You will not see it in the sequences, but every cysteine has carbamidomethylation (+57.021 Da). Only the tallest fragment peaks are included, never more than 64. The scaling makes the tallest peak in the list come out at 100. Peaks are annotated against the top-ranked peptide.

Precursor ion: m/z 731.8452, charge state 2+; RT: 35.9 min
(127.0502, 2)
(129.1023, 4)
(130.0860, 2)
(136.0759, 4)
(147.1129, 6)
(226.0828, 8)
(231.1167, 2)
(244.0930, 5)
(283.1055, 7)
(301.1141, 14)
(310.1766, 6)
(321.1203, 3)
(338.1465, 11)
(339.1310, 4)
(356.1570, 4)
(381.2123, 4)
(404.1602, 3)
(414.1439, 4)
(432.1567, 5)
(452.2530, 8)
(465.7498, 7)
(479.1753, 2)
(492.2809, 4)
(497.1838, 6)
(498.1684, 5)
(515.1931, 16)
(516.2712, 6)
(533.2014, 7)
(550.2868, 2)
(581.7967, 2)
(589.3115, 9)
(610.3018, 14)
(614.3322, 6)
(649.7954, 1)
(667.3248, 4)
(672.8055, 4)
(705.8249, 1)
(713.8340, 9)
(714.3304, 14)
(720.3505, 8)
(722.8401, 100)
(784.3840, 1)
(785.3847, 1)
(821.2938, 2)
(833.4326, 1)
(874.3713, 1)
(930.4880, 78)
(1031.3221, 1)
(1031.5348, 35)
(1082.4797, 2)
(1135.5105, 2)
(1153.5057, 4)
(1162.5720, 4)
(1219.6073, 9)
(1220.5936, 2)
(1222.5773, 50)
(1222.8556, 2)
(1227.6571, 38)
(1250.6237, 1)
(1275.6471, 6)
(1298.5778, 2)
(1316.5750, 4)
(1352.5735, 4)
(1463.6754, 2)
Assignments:
147.11 y1 +K
310.18 y2 +Y
381.21 y3 +A
452.25 y4 +A
589.31 y5 +H
720.35 y6 +M
833.43 y7 +L
930.49 y8 +P
465.75 y8²⁺
1031.53 y9 +T
516.27 y9²⁺
1162.57 y10 +M
581.80 y10²⁺
1219.61 y11 +G
610.30 y11²⁺
667.32 y12²⁺ +N
244.09 b2 +EN
301.11 b3 +G
432.16 b4 +M
533.20 b5 +T
874.37 b8 +PLM
1082.48 b10 +HA
1153.51 b11 +A
1316.58 b12 +Y
129.10 y1-H2O
130.09 y1-NH3
226.08 b2-H2O
283.11 b3-H2O
414.14 b4-H2O
515.19 b5-H2O
1135.51 b11-H2O
1298.58 b12-H2O
649.80 b12-H2O²⁺
404.16 a4
722.84 prec-H2O²⁺
136.08 imm. Y
Interpretation: ENGMTPLMHAAYK, firm
PTMs: none
Precursor error: +1.0 ppm
Matched intensity: 68%
Protein match: Ankyrin repeat and MYND domain-containing protein 2 (ANKMY2, Q8IV38)
Residues: 44-56
Order not shown by the fragments: none

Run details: Sample species: Homo sapiens. Acquired with HCD fragmentation.